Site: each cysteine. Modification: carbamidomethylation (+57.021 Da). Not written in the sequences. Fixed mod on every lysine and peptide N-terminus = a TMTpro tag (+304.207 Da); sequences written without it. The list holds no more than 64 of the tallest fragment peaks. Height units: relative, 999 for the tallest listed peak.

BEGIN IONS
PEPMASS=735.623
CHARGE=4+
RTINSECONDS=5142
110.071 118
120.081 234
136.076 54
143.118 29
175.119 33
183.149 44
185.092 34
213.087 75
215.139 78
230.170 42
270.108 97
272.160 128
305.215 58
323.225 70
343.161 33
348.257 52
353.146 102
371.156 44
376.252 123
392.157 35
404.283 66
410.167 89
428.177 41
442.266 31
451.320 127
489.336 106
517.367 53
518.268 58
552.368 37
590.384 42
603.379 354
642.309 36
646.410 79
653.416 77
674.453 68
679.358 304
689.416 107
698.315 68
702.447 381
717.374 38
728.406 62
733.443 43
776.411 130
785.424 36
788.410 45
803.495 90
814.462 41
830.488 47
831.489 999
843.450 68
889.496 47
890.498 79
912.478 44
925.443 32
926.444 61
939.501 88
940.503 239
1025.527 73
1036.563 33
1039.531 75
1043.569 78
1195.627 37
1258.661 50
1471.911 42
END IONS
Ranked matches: {"TGTDPIFIDADFNSTTPGGPIGGQTR": 0.90}
Molecular formula: C122[13C]7H200N32[15N]2O44
Share of listed intensity explained: 18%
Bond coverage: 9 of 25
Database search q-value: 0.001
Peak annotations:
- 120.081: immonium F
- 175.119: y1
- 305.215: tag ion
- 518.268: y5
- 679.358: b4
- 728.406: y7
- 776.411: b5
- 785.424: y8
- 889.496: b6
- 939.501: y10
- 1036.563: b7

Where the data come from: Sample species: Rattus norvegicus. Recorded for this sample: material: hippocampus; time: aged (70 weeks old at start); tmt mix: ethanol gavage and water gavage rats; fraction: 20. The peptides result from digestion with trypsin. Data acquired on Q Exactive HF.